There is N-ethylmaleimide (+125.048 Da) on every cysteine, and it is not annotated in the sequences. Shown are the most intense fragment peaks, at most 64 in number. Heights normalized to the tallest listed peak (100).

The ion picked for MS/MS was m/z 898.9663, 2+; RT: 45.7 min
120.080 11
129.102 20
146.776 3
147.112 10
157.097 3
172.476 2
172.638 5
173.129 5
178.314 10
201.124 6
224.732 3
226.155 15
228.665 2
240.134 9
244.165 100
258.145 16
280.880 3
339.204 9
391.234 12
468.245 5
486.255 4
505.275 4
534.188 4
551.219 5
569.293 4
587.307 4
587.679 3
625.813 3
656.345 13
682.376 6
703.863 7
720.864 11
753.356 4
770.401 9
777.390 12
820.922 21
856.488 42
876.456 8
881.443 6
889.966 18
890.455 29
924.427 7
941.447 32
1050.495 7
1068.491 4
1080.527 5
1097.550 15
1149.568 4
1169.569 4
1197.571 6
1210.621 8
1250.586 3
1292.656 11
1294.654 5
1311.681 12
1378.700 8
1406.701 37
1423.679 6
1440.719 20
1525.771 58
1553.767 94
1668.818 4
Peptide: GVTVETIRPGD[Dehydrated]GQNFPK (good, 85%); or something else (speculative, 15%)
Modifications: dehydration on D11; Theoretical neutral mass: 1795.9217 Da; Precursor error: -2.0 ppm; Matched intensity: 88%; Bonds covered: 11 of 16; Precursor neutral mass: 1795.918 Da; Stretches of unproven order: G1-V2, P9-Q13
Ions assigned: 244.165 (y_2) | 1553.767 (b_15) | 1525.771 (a_15) | 856.488 (b_8) | 1406.701 (b_14) | 941.447 (y_9) | 890.455 (precursor-NH3(2+)) | 820.922 (y_15(2+)) | 1440.719 (y_13) | 129.102 (a_2) | 889.966 (precursor-H2O(2+)) | 258.145 (b_3) | 226.155 (y_2-H2O) | 1097.550 (y_10) | 656.345 (y_12(2+)) | 391.234 (y_3) | 777.390 (b_15(2+)) | 1311.681 (y_12) | 120.080 (imm(F)) | 720.864 (y_13(2+)) | 1292.656 (b_13) | 147.112 (y_1) | 770.401 (y_14(2+)) | 240.134 (b_3-H2O) | 339.204 (b_4-H2O) | 1378.700 (a_14) | 1210.621 (y_11) | 924.427 (y_9-NH3) | 201.124 (int VT) | 682.376 (b_7-H2O) | 1423.679 (y_13-NH3) | 551.219 (int PGD[Dehydrated]GQN) | 1080.527 (y_10-NH3) | 173.129 (int VT-CO) | 468.245 (b_5-H2O) | 1294.654 (y_12-NH3) | 505.275 (y_4) | 486.255 (b_5) | 569.293 (b_6-H2O) | 587.307 (b_6) | 157.097 (b_2)

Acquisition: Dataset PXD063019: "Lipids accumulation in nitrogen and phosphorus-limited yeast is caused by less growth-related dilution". Species in the dataset: Yarrowia lipolytica and Rhodotorula toruloides. Sample conditions: strain: IFO0880; material: cells; method: label-free data-dependent acquisition, Orbitrap Fusion Lumos. Proteolytic enzyme: trypsin. The fragments were produced by HCD.